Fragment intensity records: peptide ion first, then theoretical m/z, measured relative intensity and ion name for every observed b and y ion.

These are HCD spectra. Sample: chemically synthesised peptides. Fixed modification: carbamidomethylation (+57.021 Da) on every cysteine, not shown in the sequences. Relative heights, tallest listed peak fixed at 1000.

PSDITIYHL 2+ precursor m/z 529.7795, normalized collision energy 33
m/z: 132.102 relInt: 90 assignment: y1+
m/z: 185.092 relInt: 280 assignment: b2+
m/z: 269.161 relInt: 1000 assignment: y2+
m/z: 300.119 relInt: 640 assignment: b3+
m/z: 413.203 relInt: 140 assignment: b4+
m/z: 432.224 relInt: 570 assignment: y3+
m/z: 464.232 relInt: 60 assignment: b8++
m/z: 514.251 relInt: 130 assignment: b5+
m/z: 545.308 relInt: 120 assignment: y4+
m/z: 627.335 relInt: 90 assignment: b6+
m/z: 646.356 relInt: 310 assignment: y5+
m/z: 759.440 relInt: 170 assignment: y6+
m/z: 790.398 relInt: 60 assignment: b7+
m/z: 874.467 relInt: 250 assignment: y7+
m/z: 961.499 relInt: 550 assignment: y8+

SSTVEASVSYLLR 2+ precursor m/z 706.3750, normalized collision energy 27
m/z: 175.071 relInt: 30 assignment: b2+
m/z: 175.119 relInt: 80 assignment: y1+
m/z: 276.119 relInt: 110 assignment: b3+
m/z: 288.203 relInt: 70 assignment: y2+
m/z: 375.187 relInt: 90 assignment: b4+
m/z: 401.287 relInt: 150 assignment: y3+
m/z: 504.230 relInt: 60 assignment: b5+
m/z: 564.350 relInt: 380 assignment: y4+
m/z: 568.819 relInt: 20 assignment: y10++
m/z: 575.267 relInt: 40 assignment: b6+
m/z: 651.382 relInt: 480 assignment: y5+
m/z: 662.299 relInt: 30 assignment: b7+
m/z: 750.451 relInt: 210 assignment: y6+
m/z: 761.368 relInt: 10 assignment: b8+
m/z: 837.483 relInt: 570 assignment: y7+
m/z: 848.400 relInt: 10 assignment: b9+
m/z: 908.520 relInt: 680 assignment: y8+
m/z: 1037.563 relInt: 1000 assignment: y9+
m/z: 1136.631 relInt: 210 assignment: y10+
m/z: 1237.679 relInt: 50 assignment: y11+

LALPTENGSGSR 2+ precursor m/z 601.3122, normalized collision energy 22
m/z: 185.128 relInt: 220 assignment: b2+
m/z: 298.213 relInt: 190 assignment: b3+
m/z: 452.710 relInt: 1000 assignment: y9++
m/z: 463.226 relInt: 20 assignment: y5+
m/z: 509.252 relInt: 580 assignment: y10++
m/z: 544.770 relInt: 10 assignment: y11++
m/z: 577.269 relInt: 30 assignment: y6+
m/z: 706.311 relInt: 30 assignment: y7+
m/z: 807.359 relInt: 40 assignment: y8+
m/z: 904.412 relInt: 780 assignment: y9+
m/z: 1017.496 relInt: 50 assignment: y10+

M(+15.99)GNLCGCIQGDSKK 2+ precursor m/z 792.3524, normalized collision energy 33
m/z: 147.113 relInt: 120 assignment: y1+
m/z: 205.064 relInt: 690 assignment: b2+
m/z: 275.208 relInt: 90 assignment: y2+
m/z: 319.107 relInt: 650 assignment: b3+
m/z: 362.240 relInt: 360 assignment: y3+
m/z: 432.191 relInt: 360 assignment: b4+
m/z: 477.267 relInt: 70 assignment: y4+
m/z: 534.288 relInt: 540 assignment: y5+
m/z: 576.760 relInt: 120 assignment: y10++
m/z: 592.222 relInt: 90 assignment: b5+
m/z: 633.302 relInt: 100 assignment: y11++
m/z: 649.243 relInt: 60 assignment: b6+
m/z: 662.347 relInt: 260 assignment: y6+
m/z: 690.324 relInt: 100 assignment: y12++
m/z: 718.835 relInt: 70 assignment: y13++
m/z: 775.431 relInt: 250 assignment: y7+
m/z: 809.274 relInt: 50 assignment: b7+
m/z: 922.358 relInt: 30 assignment: b8+
m/z: 935.461 relInt: 170 assignment: y8+
m/z: 992.483 relInt: 890 assignment: y9+
m/z: 1050.417 relInt: 40 assignment: b9+
m/z: 1152.514 relInt: 1000 assignment: y10+
m/z: 1222.465 relInt: 40 assignment: b11+
m/z: 1265.598 relInt: 360 assignment: y11+
m/z: 1379.641 relInt: 70 assignment: y12+
m/z: 1436.662 relInt: 80 assignment: y13+

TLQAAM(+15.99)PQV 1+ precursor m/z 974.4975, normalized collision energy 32
m/z: 215.139 relInt: 40 assignment: b2+
m/z: 246.145 relInt: 80 assignment: y2+
m/z: 343.198 relInt: 1000 assignment: y3+
m/z: 414.235 relInt: 120 assignment: b4+
m/z: 485.272 relInt: 260 assignment: b5+
m/z: 490.233 relInt: 240 assignment: y4+
m/z: 561.270 relInt: 40 assignment: y5+
m/z: 632.307 relInt: 150 assignment: y6+
m/z: 760.366 relInt: 10 assignment: y7+
m/z: 857.419 relInt: 10 assignment: b8+

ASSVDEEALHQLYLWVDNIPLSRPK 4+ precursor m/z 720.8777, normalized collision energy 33
m/z: 159.076 relInt: 80 assignment: b2+
m/z: 244.166 relInt: 20 assignment: y2+
m/z: 349.221 relInt: 170 assignment: y6++
m/z: 487.299 relInt: 70 assignment: y4+
m/z: 520.298 relInt: 10 assignment: y9++
m/z: 584.267 relInt: 10 assignment: b11++
m/z: 600.383 relInt: 70 assignment: y5+
m/z: 662.872 relInt: 20 assignment: y11++
m/z: 697.436 relInt: 1000 assignment: y6+
m/z: 719.414 relInt: 10 assignment: y12++
m/z: 810.520 relInt: 40 assignment: y7+
m/z: 846.111 relInt: 30 assignment: y21+++
m/z: 924.562 relInt: 70 assignment: y8+
m/z: 990.047 relInt: 20 assignment: y16++
m/z: 1039.589 relInt: 120 assignment: y9+
m/z: 1046.589 relInt: 10 assignment: y17++
m/z: 1138.658 relInt: 60 assignment: y10+
m/z: 1280.612 relInt: 10 assignment: b12+
m/z: 1324.737 relInt: 30 assignment: y11+
m/z: 1437.821 relInt: 10 assignment: y12+
m/z: 1443.675 relInt: 10 assignment: b13+
m/z: 1556.759 relInt: 30 assignment: b14+

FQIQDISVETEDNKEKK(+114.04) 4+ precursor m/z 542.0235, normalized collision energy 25
m/z: 261.156 relInt: 60 assignment: y1+
m/z: 276.134 relInt: 170 assignment: b2+
m/z: 380.719 relInt: 30 assignment: y5++
m/z: 389.218 relInt: 80 assignment: b3+
m/z: 445.225 relInt: 30 assignment: y10+++
m/z: 474.235 relInt: 40 assignment: y11+++
m/z: 502.754 relInt: 20 assignment: y7++
m/z: 517.277 relInt: 60 assignment: b4+
m/z: 518.293 relInt: 30 assignment: y3+
m/z: 553.278 relInt: 200 assignment: y8++
m/z: 617.799 relInt: 620 assignment: y9++
m/z: 630.653 relInt: 20 assignment: y15+++
m/z: 632.304 relInt: 390 assignment: b5+
m/z: 667.333 relInt: 350 assignment: y10++
m/z: 710.849 relInt: 1000 assignment: y11++
m/z: 745.388 relInt: 50 assignment: b6+
m/z: 760.431 relInt: 30 assignment: y5+
m/z: 767.391 relInt: 20 assignment: y12++
m/z: 824.905 relInt: 60 assignment: y13++
m/z: 832.420 relInt: 50 assignment: b7+
m/z: 875.458 relInt: 30 assignment: y6+
m/z: 888.934 relInt: 20 assignment: y14++
m/z: 1105.548 relInt: 30 assignment: y8+

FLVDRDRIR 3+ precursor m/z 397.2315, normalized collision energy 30
m/z: 175.119 relInt: 742 assignment: y1+
m/z: 222.656 relInt: 742 assignment: y3++
m/z: 261.160 relInt: 677 assignment: b2+
m/z: 280.169 relInt: 129 assignment: y4++
m/z: 288.203 relInt: 387 assignment: y2+
m/z: 358.220 relInt: 839 assignment: y5++
m/z: 415.733 relInt: 161 assignment: y6++
m/z: 444.304 relInt: 97 assignment: y3+
m/z: 451.746 relInt: 387 assignment: b7++
m/z: 465.267 relInt: 1000 assignment: y7++
m/z: 475.255 relInt: 97 assignment: b4+
m/z: 521.809 relInt: 839 assignment: y8++
m/z: 559.331 relInt: 65 assignment: y4+
m/z: 746.383 relInt: 129 assignment: b6+

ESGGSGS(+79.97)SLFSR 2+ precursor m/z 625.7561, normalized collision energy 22
m/z: 175.119 relInt: 200 assignment: y1+
m/z: 217.082 relInt: 240 assignment: b2+
m/z: 262.151 relInt: 860 assignment: y2+
m/z: 331.125 relInt: 80 assignment: b4+
m/z: 409.219 relInt: 710 assignment: y3+
m/z: 418.157 relInt: 130 assignment: b5+
m/z: 460.697 relInt: 250 assignment: y8++
m/z: 475.178 relInt: 40 assignment: b6+
m/z: 489.208 relInt: 260 assignment: y9++
m/z: 517.719 relInt: 510 assignment: y10++
m/z: 522.303 relInt: 170 assignment: y4+
m/z: 561.235 relInt: 320 assignment: y11++
m/z: 776.334 relInt: 310 assignment: y6+
m/z: 833.355 relInt: 1000 assignment: y7+
m/z: 920.387 relInt: 340 assignment: y8+
m/z: 977.409 relInt: 150 assignment: y9+
m/z: 1034.430 relInt: 510 assignment: y10+

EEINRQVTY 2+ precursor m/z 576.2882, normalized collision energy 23
m/z: 182.081 relInt: 420 assignment: y1+
m/z: 259.092 relInt: 200 assignment: b2+
m/z: 283.129 relInt: 1000 assignment: y2+
m/z: 372.177 relInt: 40 assignment: b3+
m/z: 382.197 relInt: 40 assignment: y3+
m/z: 385.693 relInt: 50 assignment: b6++
m/z: 435.227 relInt: 140 assignment: b7++
m/z: 447.246 relInt: 60 assignment: y7++
m/z: 485.751 relInt: 430 assignment: b8++
m/z: 510.256 relInt: 20 assignment: y4+
m/z: 642.321 relInt: 40 assignment: b5+
m/z: 666.357 relInt: 70 assignment: y5+
m/z: 770.379 relInt: 110 assignment: b6+
m/z: 780.400 relInt: 220 assignment: y6+
m/z: 869.448 relInt: 710 assignment: b7+
m/z: 893.484 relInt: 220 assignment: y7+
m/z: 970.495 relInt: 200 assignment: b8+

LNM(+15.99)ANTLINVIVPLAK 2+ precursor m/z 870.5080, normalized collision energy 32
m/z: 147.113 relInt: 40 assignment: y1+
m/z: 218.150 relInt: 150 assignment: y2+
m/z: 228.134 relInt: 130 assignment: b2+
m/z: 331.234 relInt: 40 assignment: y3+
m/z: 375.170 relInt: 140 assignment: b3+
m/z: 428.287 relInt: 1000 assignment: y4+
m/z: 446.207 relInt: 50 assignment: b4+
m/z: 527.355 relInt: 180 assignment: y5+
m/z: 560.250 relInt: 20 assignment: b5+
m/z: 640.439 relInt: 100 assignment: y6+
m/z: 661.297 relInt: 30 assignment: b6+
m/z: 739.508 relInt: 40 assignment: y7+
m/z: 774.381 relInt: 30 assignment: b7+
m/z: 853.551 relInt: 150 assignment: y8+
m/z: 887.466 relInt: 10 assignment: b8+
m/z: 966.635 relInt: 140 assignment: y9+
m/z: 1079.719 relInt: 80 assignment: y10+
m/z: 1100.577 relInt: 40 assignment: b10+
m/z: 1180.766 relInt: 60 assignment: y11+
m/z: 1294.809 relInt: 60 assignment: y12+
m/z: 1365.846 relInt: 50 assignment: y13+